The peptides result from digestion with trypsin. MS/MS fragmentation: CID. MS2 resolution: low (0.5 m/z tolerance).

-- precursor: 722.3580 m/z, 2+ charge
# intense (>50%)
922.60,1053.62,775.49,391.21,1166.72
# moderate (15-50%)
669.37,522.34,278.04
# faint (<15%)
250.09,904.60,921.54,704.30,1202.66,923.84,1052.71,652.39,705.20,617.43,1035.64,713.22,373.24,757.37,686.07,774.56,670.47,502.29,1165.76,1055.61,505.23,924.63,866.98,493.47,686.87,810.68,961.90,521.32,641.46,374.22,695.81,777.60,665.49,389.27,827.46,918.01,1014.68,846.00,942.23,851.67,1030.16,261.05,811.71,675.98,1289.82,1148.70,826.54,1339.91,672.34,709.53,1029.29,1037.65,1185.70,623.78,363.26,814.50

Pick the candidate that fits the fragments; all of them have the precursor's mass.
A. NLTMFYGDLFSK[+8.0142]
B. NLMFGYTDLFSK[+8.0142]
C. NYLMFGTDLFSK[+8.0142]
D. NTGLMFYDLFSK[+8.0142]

Choose C, NYLMFGTDLFSK[+8.0142].

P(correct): 0.99
Fragment ions: 922.60 y8, 1053.62 y9, 775.49 y7, 391.21 b3, 1166.72 y10, 669.37 b5, 522.34 b4, 278.04 b2, 250.09 a2, 904.60 y8-H2O, 1202.66 b10, 652.39 b5-NH3, 617.43 y5, 1035.64 y9-H2O, 373.24 b3-H2O, 670.47 b5 M+1, 502.29 y4, 1055.61 b9, 505.23 b4-NH3, 641.46 a5, 665.49 y11 2+, 389.27 y3, 827.46 b7, 1289.82 b11, 1148.70 y10-H2O, 1037.65 b9-H2O, 1185.70 b10-NH3, 363.26 a3